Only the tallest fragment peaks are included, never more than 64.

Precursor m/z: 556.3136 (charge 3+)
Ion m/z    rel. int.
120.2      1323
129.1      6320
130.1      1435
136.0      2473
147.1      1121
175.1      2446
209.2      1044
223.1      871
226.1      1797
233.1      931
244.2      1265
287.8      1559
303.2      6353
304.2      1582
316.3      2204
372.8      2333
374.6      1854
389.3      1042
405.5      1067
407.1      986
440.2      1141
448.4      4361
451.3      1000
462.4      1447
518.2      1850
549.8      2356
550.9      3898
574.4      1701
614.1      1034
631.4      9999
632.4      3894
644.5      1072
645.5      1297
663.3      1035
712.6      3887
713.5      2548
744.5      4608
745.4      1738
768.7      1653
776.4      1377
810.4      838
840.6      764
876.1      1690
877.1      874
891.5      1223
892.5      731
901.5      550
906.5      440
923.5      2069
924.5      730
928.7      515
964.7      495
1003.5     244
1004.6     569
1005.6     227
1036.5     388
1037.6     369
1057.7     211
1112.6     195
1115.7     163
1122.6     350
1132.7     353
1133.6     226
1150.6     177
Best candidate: DKYKQIFLGGVDKR
Assignment confidence: 99%
Not ruled out: none in contention
Molecular formula: C76H123N21O21
Monoisotopic mass: 1665.9202 Da
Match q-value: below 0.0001
Protein: ADP/ATP translocase 2 (Slc25a5, P51881)
Observed mass: 1665.919 Da
Residues whose order the peaks leave open: D1-K2, K4-Q5, V11-D12
Fragment annotation: 120.2: imm F | 136.0: imm Y | 175.1: y1 | 226.1: b2-H2O | 244.2: b2 | 287.8: y5^2+ | 303.2: y2 | 316.3: y6^2+ | 372.8: y7^2+ | 407.1: b3 | 462.4: b7^2+ | 574.4: y5 | 631.4: y6 | 632.4: y6 isotope | 663.3: b5 | 712.6: y12^2+ | 744.5: y7 | 745.4: y7 isotope | 776.4: b6 | 891.5: y8 | 892.5: y8 isotope | 906.5: b7-NH3 | 923.5: b7 | 924.5: b7 isotope | 1004.6: y9 | 1005.6: y9 isotope | 1036.5: b8 | 1150.6: b10

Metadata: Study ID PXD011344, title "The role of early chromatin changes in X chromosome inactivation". Sampled organism(s): Mus musculus. The peptides result from digestion with trypsin. Acquisition details: instrument Orbitrap Fusion, fragmentation HCD. Fragment m/z values are accurate only to about 0.5.